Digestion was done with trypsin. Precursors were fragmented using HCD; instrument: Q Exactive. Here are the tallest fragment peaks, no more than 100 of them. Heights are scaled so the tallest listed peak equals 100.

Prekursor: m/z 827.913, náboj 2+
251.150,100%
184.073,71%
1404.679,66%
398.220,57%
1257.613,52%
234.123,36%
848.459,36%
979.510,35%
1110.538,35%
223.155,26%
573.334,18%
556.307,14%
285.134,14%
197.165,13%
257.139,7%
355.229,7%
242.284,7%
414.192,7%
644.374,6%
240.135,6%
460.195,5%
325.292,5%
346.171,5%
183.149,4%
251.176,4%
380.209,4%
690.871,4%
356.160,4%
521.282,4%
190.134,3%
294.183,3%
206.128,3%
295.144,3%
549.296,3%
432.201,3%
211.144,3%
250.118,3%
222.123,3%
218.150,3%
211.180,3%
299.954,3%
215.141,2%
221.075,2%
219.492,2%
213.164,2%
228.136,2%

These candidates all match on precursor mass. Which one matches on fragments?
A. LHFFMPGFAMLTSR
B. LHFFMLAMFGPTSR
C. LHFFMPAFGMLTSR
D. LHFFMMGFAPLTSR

LHFFMMGFAPLTSR, listed as D. In terms of matched b and y ions, the counts are 6 for A, 6 for B, 6 for C and 9 for D.

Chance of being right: 99%
What each peak is: 183.149 [int(PL-CO)]; 211.144 [int(PL)]; 215.141 [int(LT)]; 223.155 [a2]; 251.150 [b2]; 257.139 [int(HF-CO)]; 285.134 [int(HF)]; 295.144 [int(FF)]; 346.171 [y3-NH3]; 380.209 [b3-H2O]; 398.220 [b3]; 432.201 [int(HFF)]; 556.307 [y5-NH3]; 573.334 [y5]; 644.374 [y6]; 848.459 [y8]; 979.510 [y9]; 1110.538 [y10]; 1257.613 [y11]; 1404.679 [y12]